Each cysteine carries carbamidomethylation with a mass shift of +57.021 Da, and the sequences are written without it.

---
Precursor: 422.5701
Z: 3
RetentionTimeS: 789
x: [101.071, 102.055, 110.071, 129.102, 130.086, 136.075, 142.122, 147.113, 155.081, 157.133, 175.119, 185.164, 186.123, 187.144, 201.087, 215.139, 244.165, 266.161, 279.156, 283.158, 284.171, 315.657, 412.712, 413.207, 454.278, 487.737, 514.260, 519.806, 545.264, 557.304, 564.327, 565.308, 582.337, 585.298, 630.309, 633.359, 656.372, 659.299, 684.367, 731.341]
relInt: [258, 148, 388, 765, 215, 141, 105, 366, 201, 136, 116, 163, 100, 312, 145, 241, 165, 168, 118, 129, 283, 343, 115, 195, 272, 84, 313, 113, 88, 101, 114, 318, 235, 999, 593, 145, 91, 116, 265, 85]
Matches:
  VREEAVQAVHK, 0.99
Mods: none
Calculated mass: 1264.6888 Da
Error: -0.2 ppm
Bonds covered: 6 of 10
Measured neutral mass: 1264.688 Da
Fragment ions:
147.113	y1
284.171	y2
454.278	y4
582.337	y5
514.260	b4
585.298	b5
684.367	b6
129.102	y1-H2O
130.086	y1-NH3
266.161	y2-H2O
565.308	y5-NH3
283.158	y5-NH3++
557.304	a5
656.372	a6
201.087	int(EA)
101.071	Imm-Q
102.055	Imm-E
110.071	Imm-H

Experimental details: Digestion enzyme: trypsin.